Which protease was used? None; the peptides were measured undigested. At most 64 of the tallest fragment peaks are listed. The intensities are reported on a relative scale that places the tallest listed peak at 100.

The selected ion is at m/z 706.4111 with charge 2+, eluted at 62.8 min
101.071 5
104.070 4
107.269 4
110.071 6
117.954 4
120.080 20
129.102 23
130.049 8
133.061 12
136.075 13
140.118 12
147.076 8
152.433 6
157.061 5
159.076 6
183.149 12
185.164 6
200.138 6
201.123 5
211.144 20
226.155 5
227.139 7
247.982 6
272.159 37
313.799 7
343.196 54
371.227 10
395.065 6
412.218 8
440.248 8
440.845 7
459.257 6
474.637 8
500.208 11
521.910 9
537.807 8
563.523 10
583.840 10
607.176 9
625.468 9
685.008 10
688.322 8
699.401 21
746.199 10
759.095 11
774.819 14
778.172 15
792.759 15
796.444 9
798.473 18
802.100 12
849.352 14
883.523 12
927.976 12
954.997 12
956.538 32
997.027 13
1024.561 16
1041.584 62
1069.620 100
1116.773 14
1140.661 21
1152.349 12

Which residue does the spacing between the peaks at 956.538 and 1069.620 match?
Taking the difference yields 113.082, in agreement with leucine or isoleucine (L/I), residue mass 113.084.

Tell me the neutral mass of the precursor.
1410.808 Da, the result of (m/z minus 1.00728) times 2.

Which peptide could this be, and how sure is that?
SAIVSAAKLDLPIN
Match confidence: 0.98
Alternative assignments: n/a

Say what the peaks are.
mz,ion
133.06,y1+
159.08,b2+
183.15,internal-LP-CO
200.14,internal-AK
211.14,internal-LP
272.16,b3+
343.20,y3+
371.23,b4+
440.25,b5-H2O+
583.84,b12++
883.52,y8+
956.54,b10+
1024.56,y10-NH3+
1041.58,y10+
1069.62,b11+
1140.66,y11+

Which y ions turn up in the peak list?
y1, y3, y8, y10 and y11.

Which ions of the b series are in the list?
b2, b3, b4, b10, b11 and b12.

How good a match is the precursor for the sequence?
Calc. m/z 706.4114, error -0.4 ppm.